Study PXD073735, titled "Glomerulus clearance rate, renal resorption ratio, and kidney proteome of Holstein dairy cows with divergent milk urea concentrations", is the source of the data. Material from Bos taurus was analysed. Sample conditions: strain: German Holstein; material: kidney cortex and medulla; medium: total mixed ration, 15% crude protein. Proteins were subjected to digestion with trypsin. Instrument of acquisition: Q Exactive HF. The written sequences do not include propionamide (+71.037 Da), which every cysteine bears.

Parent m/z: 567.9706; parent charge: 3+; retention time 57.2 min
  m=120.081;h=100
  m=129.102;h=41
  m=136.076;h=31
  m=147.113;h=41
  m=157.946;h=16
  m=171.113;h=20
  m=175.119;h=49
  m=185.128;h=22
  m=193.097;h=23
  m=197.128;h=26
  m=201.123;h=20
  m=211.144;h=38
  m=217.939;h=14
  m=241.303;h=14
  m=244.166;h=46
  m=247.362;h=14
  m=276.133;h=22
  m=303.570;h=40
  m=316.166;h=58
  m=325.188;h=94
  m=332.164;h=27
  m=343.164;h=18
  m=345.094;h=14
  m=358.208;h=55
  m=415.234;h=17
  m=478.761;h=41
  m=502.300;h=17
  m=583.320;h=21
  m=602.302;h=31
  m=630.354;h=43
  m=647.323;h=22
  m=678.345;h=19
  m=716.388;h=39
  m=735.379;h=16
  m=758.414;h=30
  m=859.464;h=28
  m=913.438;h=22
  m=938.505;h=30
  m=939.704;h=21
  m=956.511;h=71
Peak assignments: 175.119 y1 +R, 502.300 y4 +DVL, 630.354 y5 +Q, 758.414 y6 +Q, 859.464 y7 +T, 956.511 y8 +P, 478.761 y8(2+), 185.128 b2 +IA, 332.164 b3 +M[Oxidation], 647.323 b6 +PAF, 938.505 y8-18, 583.320 b6-64, 316.166 internal-PAF, 343.164 internal-QDV, 415.234 internal-PAFV, 120.081 imm(F)
What it could be:
  IAM[Oxidation]PAFVPTQQDVLR (firm)
Calculated mass: 1700.8920 Da | Explained intensity: 45% | Bonds covered: 9 of 14 | Protein's organism: Bos taurus | Measured neutral mass: 1700.890 Da | Residues the ladder does not order: I1-A2, P4-F6, D12-L14